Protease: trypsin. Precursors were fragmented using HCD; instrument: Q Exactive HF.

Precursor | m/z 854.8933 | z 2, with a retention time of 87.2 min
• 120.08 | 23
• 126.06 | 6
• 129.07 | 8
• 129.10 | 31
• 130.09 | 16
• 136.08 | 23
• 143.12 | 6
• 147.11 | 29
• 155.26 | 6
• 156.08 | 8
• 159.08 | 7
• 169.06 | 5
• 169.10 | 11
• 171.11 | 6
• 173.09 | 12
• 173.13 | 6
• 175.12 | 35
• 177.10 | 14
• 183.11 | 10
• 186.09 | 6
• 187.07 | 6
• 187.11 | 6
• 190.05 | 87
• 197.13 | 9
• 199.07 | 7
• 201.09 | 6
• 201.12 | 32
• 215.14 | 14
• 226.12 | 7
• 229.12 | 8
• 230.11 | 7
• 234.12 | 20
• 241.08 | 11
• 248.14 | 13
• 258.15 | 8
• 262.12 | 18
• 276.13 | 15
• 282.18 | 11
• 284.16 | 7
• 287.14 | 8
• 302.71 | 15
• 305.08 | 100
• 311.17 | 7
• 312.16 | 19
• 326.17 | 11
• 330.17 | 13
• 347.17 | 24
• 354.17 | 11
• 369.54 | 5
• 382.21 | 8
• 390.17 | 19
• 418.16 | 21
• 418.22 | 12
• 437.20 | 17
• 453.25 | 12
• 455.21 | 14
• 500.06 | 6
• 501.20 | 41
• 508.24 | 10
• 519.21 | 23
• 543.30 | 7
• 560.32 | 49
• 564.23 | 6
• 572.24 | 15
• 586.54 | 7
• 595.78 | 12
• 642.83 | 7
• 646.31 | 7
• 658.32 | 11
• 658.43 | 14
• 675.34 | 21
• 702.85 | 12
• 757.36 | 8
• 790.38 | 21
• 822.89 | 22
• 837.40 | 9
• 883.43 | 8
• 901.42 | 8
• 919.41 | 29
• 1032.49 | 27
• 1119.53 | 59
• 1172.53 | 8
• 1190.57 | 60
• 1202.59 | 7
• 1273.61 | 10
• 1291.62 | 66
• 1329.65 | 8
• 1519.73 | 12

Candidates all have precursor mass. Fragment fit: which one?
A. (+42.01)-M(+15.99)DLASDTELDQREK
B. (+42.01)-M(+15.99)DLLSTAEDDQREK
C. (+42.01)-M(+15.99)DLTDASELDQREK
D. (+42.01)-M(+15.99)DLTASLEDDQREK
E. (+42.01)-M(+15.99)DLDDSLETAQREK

Choose D, (+42.01)-M(+15.99)DLTASLEDDQREK.

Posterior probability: 0.99
Identified fragments: b2 (305.08) | b1 (190.05) | y11 (1291.62) | y10 (1190.57) | y9 (1119.53) | y4 (560.32) | b4-H2O (501.20) | int. SL (201.12) | y1-H2O (129.10) | y1 (147.11) | b8 (919.41) | y8 (1032.49) | b4 (519.21) | prec-CH4SO(2+) (822.89) | y5 (675.34) | b3 (418.16) | int. DLT-H2O (312.16) | a3 (390.17) | y1-NH3 (130.09) | b5-H2O (572.24) | b4-CH4SO (455.21) | int. LT (215.14) | int. DLT (330.17) | int. TA (173.09) | y10(2+) (595.78) | y13 (1519.73) | y12(2+) (702.85) | b2-CH4SO (241.08) | y5-NH3 (658.32) | y11-H2O (1273.61) | y8-NH3(2+) (508.24) | int. SL-H2O (183.11) | int. LT-H2O (197.13) | int. DL (229.12) | y2-H2O (258.15) | y11(2+) (646.31) | int. AS (159.08) | int. SL-CO (173.13)